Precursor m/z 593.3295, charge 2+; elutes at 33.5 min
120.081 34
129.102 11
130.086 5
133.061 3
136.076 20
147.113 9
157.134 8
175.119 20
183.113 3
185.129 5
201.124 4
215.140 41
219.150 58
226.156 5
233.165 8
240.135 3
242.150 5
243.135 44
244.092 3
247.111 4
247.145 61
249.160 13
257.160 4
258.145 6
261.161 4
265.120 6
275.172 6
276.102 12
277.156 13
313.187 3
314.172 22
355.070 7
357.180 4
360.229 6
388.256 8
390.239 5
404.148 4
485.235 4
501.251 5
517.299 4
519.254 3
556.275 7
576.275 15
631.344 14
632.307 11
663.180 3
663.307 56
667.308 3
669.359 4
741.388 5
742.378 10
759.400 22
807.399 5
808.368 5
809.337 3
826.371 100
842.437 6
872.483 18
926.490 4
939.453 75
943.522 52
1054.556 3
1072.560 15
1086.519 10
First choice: LEALQDQLQK
Match confidence: uncertain, 60%
Other contenders: ELALQDQLQK (outside chance, 10%)
The order of two neighbouring residues is in doubt.
Precursor neutral mass: 1184.644 Da
Assigned peaks (best match): 147.113 y1 +K; 275.172 y2 +Q; 388.256 y3 +L; 631.344 y5 +DQ; 759.400 y6 +Q; 872.483 y7 +L; 943.522 y8 +A; 1072.560 y9 +E; 243.135 b2 +LE; 314.172 b3 +A; 129.102 y1-H2O; 130.086 y1-NH3; 257.160 y2-H2O; 258.145 y2-NH3; 741.388 y6-H2O; 742.378 y6-NH3; 926.490 y8-NH3; 1054.556 y9-H2O; 215.140 a2; 313.187 ALQ internal; 357.180 LQD internal; 485.235 LQDQ internal

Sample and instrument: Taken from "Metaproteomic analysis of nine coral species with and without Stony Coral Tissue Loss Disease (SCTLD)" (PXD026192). Experimental condition: organism: Pseudodiploria strigosa; material: coral nubbin (tissue with skeleton). The proteins underwent trypsin digestion. What were the spectra measured on? Orbitrap Fusion Lumos.